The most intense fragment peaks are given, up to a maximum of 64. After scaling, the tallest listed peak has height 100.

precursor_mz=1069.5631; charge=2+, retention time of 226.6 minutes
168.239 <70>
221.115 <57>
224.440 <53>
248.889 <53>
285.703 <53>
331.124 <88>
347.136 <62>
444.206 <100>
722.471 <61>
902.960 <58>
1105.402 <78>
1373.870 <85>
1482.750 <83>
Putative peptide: DTNLVLNLFQSLLDEFTR
Chance of being right: 0.60
Could also be: none
Matched peaks: 331.124 -> b3, 444.206 -> b4, 1482.750 -> y12

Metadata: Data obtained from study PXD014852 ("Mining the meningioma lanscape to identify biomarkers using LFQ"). The sample derives from Homo sapiens. The sample: material: brain tumor tissue; clinical group: meningioma. Protease for the digest: trypsin. The mass spectrometer used was Q Exactive, with HCD as the fragmentation method.